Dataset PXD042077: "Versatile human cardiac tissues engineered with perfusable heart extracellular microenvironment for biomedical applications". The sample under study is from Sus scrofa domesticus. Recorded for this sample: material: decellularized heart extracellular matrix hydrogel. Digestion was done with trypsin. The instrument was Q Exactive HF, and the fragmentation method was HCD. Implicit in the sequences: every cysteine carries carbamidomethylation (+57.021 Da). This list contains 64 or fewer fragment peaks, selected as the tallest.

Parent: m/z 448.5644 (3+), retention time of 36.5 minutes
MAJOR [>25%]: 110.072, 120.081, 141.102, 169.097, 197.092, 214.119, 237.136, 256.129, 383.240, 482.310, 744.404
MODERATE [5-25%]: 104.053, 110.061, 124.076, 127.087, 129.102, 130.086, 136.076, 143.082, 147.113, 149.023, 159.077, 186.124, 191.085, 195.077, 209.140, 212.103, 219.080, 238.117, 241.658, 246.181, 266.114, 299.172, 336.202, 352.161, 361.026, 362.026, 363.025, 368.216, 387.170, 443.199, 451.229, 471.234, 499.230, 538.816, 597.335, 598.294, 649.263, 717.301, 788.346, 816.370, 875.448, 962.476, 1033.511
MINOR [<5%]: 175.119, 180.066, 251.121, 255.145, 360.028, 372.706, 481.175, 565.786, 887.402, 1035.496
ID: VNPASMFDVHVK
Conf.: secure
Not ruled out: none in contention
PTMs: none
Formula: C60H94N16O17S
Explained intensity: 81%
Bonds covered: 10 of 11
Observed mass: 1342.671 Da
Order taken from the database: V1-N2
Interpreted peaks: 147.113 y1, 246.181 y2, 383.240 y3, 482.310 y4, 241.658 y4++, 597.335 y5, 299.172 y5++, 744.404 y6, 372.706 y6++, 875.448 y7, 962.476 y8, 1033.511 y9, 565.786 y10++, 214.119 b2, 129.102 y1-H2O, 130.086 y1-NH3, 197.092 b2-NH3, 451.229 b5-H2O, 186.124 a2, 141.102 PA-CO internal, 159.077 AS internal, 169.097 PA internal, 191.085 SM-CO internal, 209.140 VH-CO internal, 212.103 NP internal, 219.080 SM internal, 237.136 VH internal, 238.117 PAS-H2O internal, 256.129 PAS internal, 336.202 VHV internal, 352.161 DVH internal, 387.170 PASM internal, 481.175 SMFD internal, 499.230 FDVH internal, 649.263 PASMFD internal, 104.053 Imm-M, 110.072 Imm-H, 120.081 Imm-F